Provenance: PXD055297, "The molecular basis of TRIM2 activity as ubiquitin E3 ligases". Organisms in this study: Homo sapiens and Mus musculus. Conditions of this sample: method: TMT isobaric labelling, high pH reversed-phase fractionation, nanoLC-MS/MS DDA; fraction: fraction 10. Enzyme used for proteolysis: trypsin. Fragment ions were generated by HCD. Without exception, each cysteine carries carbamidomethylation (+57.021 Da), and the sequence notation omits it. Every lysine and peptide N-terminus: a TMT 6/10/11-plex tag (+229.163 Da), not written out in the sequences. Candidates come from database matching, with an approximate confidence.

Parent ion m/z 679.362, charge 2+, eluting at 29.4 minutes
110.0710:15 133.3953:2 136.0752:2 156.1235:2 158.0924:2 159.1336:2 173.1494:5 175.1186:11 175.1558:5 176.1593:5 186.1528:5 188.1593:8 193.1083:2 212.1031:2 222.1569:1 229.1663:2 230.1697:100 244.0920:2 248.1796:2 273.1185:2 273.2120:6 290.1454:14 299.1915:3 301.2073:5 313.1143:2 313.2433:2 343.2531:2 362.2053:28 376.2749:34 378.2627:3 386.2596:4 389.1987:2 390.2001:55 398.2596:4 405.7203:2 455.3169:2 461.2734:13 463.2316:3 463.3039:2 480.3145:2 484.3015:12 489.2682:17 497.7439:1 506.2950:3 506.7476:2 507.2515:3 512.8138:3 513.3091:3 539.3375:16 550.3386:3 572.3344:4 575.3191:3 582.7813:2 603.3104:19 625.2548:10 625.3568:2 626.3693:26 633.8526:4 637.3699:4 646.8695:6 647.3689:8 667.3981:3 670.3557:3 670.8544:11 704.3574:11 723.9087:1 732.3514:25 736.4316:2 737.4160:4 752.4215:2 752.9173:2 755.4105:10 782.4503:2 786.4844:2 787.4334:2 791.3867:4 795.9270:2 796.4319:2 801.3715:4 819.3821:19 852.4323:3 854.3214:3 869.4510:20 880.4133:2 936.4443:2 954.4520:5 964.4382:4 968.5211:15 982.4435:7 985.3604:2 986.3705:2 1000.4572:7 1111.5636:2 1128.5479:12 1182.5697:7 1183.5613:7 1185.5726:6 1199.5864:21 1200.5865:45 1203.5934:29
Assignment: CVNESYK - 0.99
Modified residues: only the fixed ones | Calculated monoisotopic mass: 1356.7113 Da | Explained intensity: 54% | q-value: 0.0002 | Organism: Mus musculus | Order not shown by the fragments: none
Peak annotations: 136.0752 [Y immonium]; 230.1697 [whole tag]; 244.0920 [internal NE]; 362.2053 [a_1]; 376.2749 [y_1]; 390.2001 [b_1]; 461.2734 [a_2]; 489.2682 [b_2]; 539.3375 [y_2]; 575.3191 [a_3]; 603.3104 [b_3]; 626.3693 [y_3]; 670.3557 [parent-H2O(2+)]; 704.3574 [a_4]; 732.3514 [b_4]; 755.4105 [y_4]; 791.3867 [a_5]; 801.3715 [b_5-H2O]; 819.3821 [b_5]; 852.4323 [y_5-NH3]; 869.4510 [y_5]; 954.4520 [a_6]; 964.4382 [b_6-H2O]; 968.5211 [y_6]; 982.4435 [b_6]